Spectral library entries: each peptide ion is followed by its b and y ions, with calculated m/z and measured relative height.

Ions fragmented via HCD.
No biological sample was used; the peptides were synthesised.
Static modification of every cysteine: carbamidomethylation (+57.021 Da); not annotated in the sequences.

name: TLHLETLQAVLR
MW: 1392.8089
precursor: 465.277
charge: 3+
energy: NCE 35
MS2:
	458.309 | 100.00% "y4"
	586.367 | 72.56% "y5"
	465.274 | 61.18% "y8^2+"
	465.282 | 61.18% "b4"
	352.198 | 41.85% "b3"
	175.119 | 40.28% "y1"
	695.372 | 35.94% "b6"
	387.271 | 33.89% "y3"
	288.203 | 30.13% "y2"
	594.325 | 24.84% "b5"
	215.139 | 10.44% "b2"
	808.456 | 5.40% "b7"
	348.190 | 5.25% "b6^2+"
	590.346 | 4.99% "y10^2+"
$$$$

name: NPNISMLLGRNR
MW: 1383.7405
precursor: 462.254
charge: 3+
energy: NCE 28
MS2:
	473.766 | 100.00% "y8^2+"
	587.330 | 60.50% "y10^2+"
	530.308 | 54.93% "y9^2+"
	430.250 | 27.39% "y7^2+"
	364.730 | 23.47% "y6^2+"
	635.856 | 16.64% "y11^2+"
	308.188 | 15.55% "y5^2+"
	212.103 | 12.72% "b2"
	251.646 | 7.02% "y4^2+"
	175.119 | 3.09% "y1"
	326.146 | 2.14% "b3"
	439.230 | 1.65% "b4"
	502.284 | 1.39% "y4"
	289.162 | 0.60% "y2"
	615.369 | 0.53% "y5"
	728.453 | 0.52% "y6"
$$$$

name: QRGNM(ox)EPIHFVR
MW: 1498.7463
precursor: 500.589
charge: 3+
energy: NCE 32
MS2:
	558.315 | 100.00% "y4"
	768.452 | 69.09% "y6"
	279.661 | 57.42% "y4^2+"
	421.256 | 49.00% "y3"
	732.309 | 31.98% "b6"
	384.729 | 31.05% "y6^2+"
	456.231 | 26.10% "b4"
	671.399 | 24.68% "y5"
	175.119 | 18.24% "y1"
	302.137 | 17.09% "b5^2+"
	603.267 | 16.15% "b5"
	366.658 | 14.34% "b6^2+"
	540.256 | 8.26% "b9^2+"
	942.446 | 7.90% "b8"
	274.187 | 7.45% "y2"
	415.185 | 7.31% "b7^2+"
	336.203 | 3.91% "y5^2+"
	285.167 | 3.27% "b2"
	228.619 | 2.99% "b4^2+"
	897.494 | 2.94% "y7"
	342.188 | 2.60% "b3"
	608.301 | 2.26% "y10^2+"
	686.351 | 1.88% "y11^2+"
	663.325 | 1.25% "b11^2+"
	522.768 | 1.13% "y8^2+"
	613.790 | 0.89% "b10^2+"
	829.362 | 0.76% "b7"
$$$$

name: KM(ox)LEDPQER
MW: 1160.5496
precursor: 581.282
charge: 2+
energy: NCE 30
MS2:
	529.273 | 100.00% "y4"
	886.427 | 44.80% "y7"
	633.291 | 32.13% "b5"
	1033.462 | 27.12% "y8"
	773.342 | 16.37% "y6"
	644.300 | 10.97% "y5"
	517.235 | 5.76% "y8^2+"
	175.119 | 5.76% "y1"
	276.138 | 4.83% "b2"
$$$$

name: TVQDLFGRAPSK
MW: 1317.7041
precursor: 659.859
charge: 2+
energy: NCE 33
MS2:
	1118.595 | 100.00% "y10"
	990.537 | 96.19% "y9"
	762.426 | 93.80% "y7"
	875.510 | 75.68% "y8"
	201.123 | 74.27% "b2"
	615.357 | 67.14% "y6"
	559.801 | 32.71% "y10^2+"
	147.113 | 28.42% "y1"
	444.209 | 24.18% "b4"
	331.198 | 23.83% "y3"
	329.182 | 15.15% "b3"
	917.484 | 12.50% "b8"
	234.145 | 9.95% "y2"
	438.259 | 9.94% "y8^2+"
	402.235 | 8.14% "y4"
	988.521 | 7.95% "b9"
	495.772 | 7.86% "y9^2+"
	609.336 | 6.02% "y11^2+"
	1172.606 | 5.56% "b11"
	558.336 | 5.49% "y5"
	557.293 | 3.59% "b5"
$$$$

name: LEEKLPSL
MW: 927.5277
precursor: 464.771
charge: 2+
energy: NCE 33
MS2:
	316.187 | 100.00% "y3"
	500.271 | 61.33% "b4"
	243.134 | 32.69% "b2"
	686.408 | 28.12% "y6"
	132.102 | 26.44% "y1"
	429.271 | 23.90% "y4"
	815.451 | 19.69% "y7"
	613.356 | 19.52% "b5"
	219.134 | 18.10% "y2"
	797.440 | 13.02% "b7"
	557.366 | 10.52% "y5"
	372.177 | 5.72% "b3"
	399.224 | 3.87% "b7^2+"
	355.708 | 1.79% "b6^2+"
$$$$

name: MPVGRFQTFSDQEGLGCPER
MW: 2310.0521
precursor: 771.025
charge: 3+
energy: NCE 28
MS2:
	788.372 | 100.00% "y7"
	618.266 | 82.91% "y5"
	917.415 | 51.56% "y8"
	1090.513 | 49.93% "y19^2+"
	401.214 | 33.84% "y3"
	762.351 | 24.48% "b13^2+"
	1041.987 | 21.55% "y18^2+"
	633.800 | 18.13% "b11^2+"
	697.830 | 18.05% "b12^2+"
	561.245 | 17.29% "y4"
	731.350 | 17.13% "y6"
	992.453 | 16.43% "y17^2+"
	1045.473 | 15.91% "y9"
	816.419 | 15.21% "b7"
	790.862 | 14.22% "b14^2+"
	328.169 | 13.60% "b3"
	1247.532 | 13.16% "y11"
	1064.535 | 12.27% "b9"
	175.119 | 11.08% "y1"
	1160.500 | 10.28% "y10"
	1266.594 | 10.28% "b11"
	459.237 | 9.72% "b8^2+"
	1151.567 | 7.88% "b10"
	229.101 | 7.29% "b2"
	847.404 | 3.94% "b15^2+"
	1394.600 | 3.36% "y12"
	1394.652 | 3.36% "b12"
	541.292 | 3.12% "b5"
	523.240 | 2.86% "y9^2+"
	532.771 | 2.57% "b9^2+"
	408.713 | 2.49% "b7^2+"
	304.162 | 2.05% "y2"
	366.179 | 1.83% "y6^2+"
$$$$

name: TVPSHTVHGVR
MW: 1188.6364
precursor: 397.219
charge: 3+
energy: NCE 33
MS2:
	668.384 | 100.00% "y6"
	403.225 | 77.59% "y7^2+"
	468.268 | 61.96% "y4"
	446.741 | 61.13% "y8^2+"
	495.267 | 56.15% "y9^2+"
	567.336 | 46.39% "y5"
	175.119 | 37.08% "y1"
	201.123 | 36.35% "b2"
	331.209 | 31.64% "y3"
	805.443 | 22.55% "y7"
	234.638 | 21.83% "y4^2+"
	892.475 | 21.39% "y8"
$$$$

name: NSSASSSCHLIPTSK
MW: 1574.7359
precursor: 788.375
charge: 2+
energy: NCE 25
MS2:
	432.245 | 100.00% "y4"
	1144.505 | 83.40% "b11"
	1031.421 | 21.52% "b10"
	687.838 | 18.04% "y13^2+"
	1216.599 | 14.10% "y11"
	545.329 | 11.80% "y5"
	1129.567 | 10.24% "y10"
	202.082 | 8.04% "b2"
	731.354 | 8.04% "y14^2+"
	1042.535 | 7.87% "y9"
	644.322 | 6.66% "y12^2+"
	234.145 | 5.51% "y2"
	1374.668 | 5.21% "y13"
	1287.636 | 4.81% "y12"
	608.803 | 4.71% "y11^2+"
	658.413 | 4.19% "y6"
	795.472 | 3.38% "y7"
	918.337 | 3.05% "b9"
	147.113 | 2.75% "y1"
	1342.606 | 2.41% "b13"
	360.151 | 2.36% "b4"
	1429.638 | 2.31% "b14"
	335.193 | 2.03% "y3"
	955.503 | 1.71% "y8"
	1241.558 | 1.59% "b12"
$$$$

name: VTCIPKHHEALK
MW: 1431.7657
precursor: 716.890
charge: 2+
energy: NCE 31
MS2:
	959.542 | 100.00% "y8"
	361.154 | 36.67% "b3"
	616.832 | 18.12% "y10^2+"
	667.356 | 17.90% "y11^2+"
	643.837 | 16.67% "b11^2+"
	734.394 | 15.75% "y6"
	587.295 | 15.53% "b10^2+"
	480.275 | 12.93% "y8^2+"
	597.336 | 12.74% "y5"
	331.234 | 12.57% "y3"
	201.123 | 9.42% "b2"
	1232.657 | 8.90% "y10"
	147.113 | 8.54% "y1"
	1072.626 | 7.95% "y9"
	260.197 | 7.85% "y2"
	460.277 | 7.61% "y4"
	474.238 | 6.45% "b4"
	973.504 | 5.68% "b8"
	1102.546 | 4.94% "b9"
	862.489 | 4.53% "y7"
	536.817 | 4.30% "y9^2+"
	1173.583 | 4.27% "b10"
	551.777 | 3.80% "b9^2+"
	1286.667 | 2.33% "b11"
	699.386 | 1.72% "b6"
	836.445 | 1.61% "b7"
$$$$

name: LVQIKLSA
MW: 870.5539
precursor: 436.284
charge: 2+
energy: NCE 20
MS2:
	659.409 | 100.00% "y6"
	213.160 | 54.39% "b2"
	531.350 | 24.79% "y5"
	330.208 | 20.29% "y6^2+"
	341.218 | 13.42% "b3"
	379.742 | 10.55% "y7^2+"
	418.266 | 9.13% "y4"
	758.477 | 8.15% "y7"
	177.087 | 4.77% "y2"
	695.481 | 3.47% "b6"
	782.513 | 2.47% "b7"
	454.302 | 1.93% "b4"
	391.760 | 1.50% "b7^2+"
	582.397 | 1.48% "b5"
	290.171 | 0.80% "y3"
$$$$

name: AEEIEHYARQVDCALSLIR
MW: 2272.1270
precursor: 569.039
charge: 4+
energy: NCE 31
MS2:
	488.319 | 100.00% "y4"
	601.403 | 35.42% "y5"
	801.354 | 32.23% "b13^2+"
	721.339 | 23.66% "b12^2+"
	201.087 | 22.17% "b2"
	691.690 | 21.88% "y17^3+"
	836.873 | 21.02% "b14^2+"
	401.287 | 17.88% "y3"
	288.203 | 15.48% "y2"
	782.917 | 15.14% "y13^2+"
	175.119 | 13.59% "y1"
	734.704 | 9.32% "y18^3+"
	851.446 | 8.85% "y14^2+"
	567.967 | 8.57% "y14^3+"
	832.471 | 6.98% "y7"
	915.968 | 6.96% "y15^2+"
	672.440 | 6.93% "y6"
	330.130 | 5.86% "b3"
	663.826 | 5.65% "b11^2+"
	614.291 | 5.62% "b10^2+"
	610.981 | 3.91% "y15^3+"
	648.676 | 3.72% "y16^3+"
	947.498 | 2.86% "y8"
	301.205 | 2.74% "y5^2+"
	665.867 | 2.67% "y11^2+"
	893.415 | 2.31% "b15^2+"
	443.214 | 1.89% "b4"
	244.663 | 1.81% "y4^2+"
	972.510 | 1.66% "y16^2+"
	872.378 | 0.92% "b7"
	624.956 | 0.66% "b16^3+"
	572.256 | 0.63% "b5"
	201.147 | 0.62% "y3^2+"
	481.228 | 0.62% "b12^3+"
$$$$

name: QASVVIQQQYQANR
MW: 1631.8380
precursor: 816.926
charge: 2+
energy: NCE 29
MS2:
	1148.581 | 100.00% "y9"
	1035.497 | 84.23% "y8"
	1247.649 | 49.02% "y10"
	907.438 | 42.11% "y7"
	200.103 | 21.51% "b2"
	488.258 | 21.18% "y4"
	485.272 | 20.34% "b5"
	779.379 | 20.32% "y6"
	651.321 | 19.96% "y5"
	386.203 | 14.51% "b4"
	360.199 | 13.17% "y3"
	1346.718 | 11.73% "y11"
	287.135 | 7.76% "b3"
	175.119 | 5.93% "y1"
	289.162 | 4.18% "y2"
$$$$

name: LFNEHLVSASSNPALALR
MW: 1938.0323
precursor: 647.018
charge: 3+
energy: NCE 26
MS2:
	640.414 | 100.00% "y6"
	320.711 | 48.80% "y6^2+"
	472.324 | 17.38% "y4"
	853.457 | 16.63% "b7"
	543.361 | 13.51% "y5"
	641.304 | 12.65% "b5"
	754.457 | 9.79% "y7"
	359.240 | 9.27% "y3"
	1011.526 | 8.73% "b9"
	1299.633 | 8.15% "b12"
	841.489 | 7.04% "y8"
	928.521 | 6.82% "y9"
	593.299 | 6.31% "b11^2+"
	261.160 | 6.13% "b2"
	1098.558 | 6.06% "b10"
	940.489 | 5.77% "b8"
	650.320 | 4.95% "b12^2+"
	175.119 | 4.36% "y1"
	1086.590 | 4.28% "y11"
	549.783 | 4.10% "b10^2+"
	470.748 | 3.32% "b8^2+"
	1185.590 | 3.11% "b11"
	913.481 | 3.09% "y17^2+"
	288.203 | 3.00% "y2"
	506.267 | 2.96% "b9^2+"
	839.947 | 2.60% "y16^2+"
	377.732 | 2.52% "y7^2+"
	427.232 | 1.76% "b7^2+"
$$$$